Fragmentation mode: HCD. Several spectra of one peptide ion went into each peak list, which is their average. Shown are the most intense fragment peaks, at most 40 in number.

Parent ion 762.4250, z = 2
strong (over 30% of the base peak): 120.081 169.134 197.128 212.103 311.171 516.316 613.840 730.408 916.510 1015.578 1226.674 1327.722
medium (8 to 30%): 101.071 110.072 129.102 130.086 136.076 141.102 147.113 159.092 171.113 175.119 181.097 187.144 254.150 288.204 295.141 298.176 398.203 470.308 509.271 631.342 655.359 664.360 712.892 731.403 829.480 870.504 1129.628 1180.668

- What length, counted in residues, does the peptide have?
  It contains 14 residues.

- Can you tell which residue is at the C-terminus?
  Arginine, R.

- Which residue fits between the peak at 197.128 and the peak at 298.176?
  Difference 101.048, in line with threonine (T) (residue mass 101.048).

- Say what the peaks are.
  169.134 -> a2 | 175.119 -> y1 | 197.128 -> b2 | 212.103 -> internal PN | 298.176 -> b3 | 311.171 -> internal PNV | 398.203 -> internal PNVS | 509.271 -> b5 | 516.316 -> y4 | 613.840 -> y11 2+ | 631.342 -> y5 | 655.359 -> y12-H2O 2+ | 664.360 -> y12 2+ | 712.892 -> y13 2+ | 730.408 -> y6 | 731.403 -> y6 isotope | 829.480 -> y7 | 916.510 -> y8 | 1015.578 -> y9 | 1129.628 -> y10 | 1226.674 -> y11 | 1327.722 -> y12

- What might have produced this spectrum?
  VPTPNVSVVDLT(fo)VR
Confidence: 99%
Alternative assignments: none found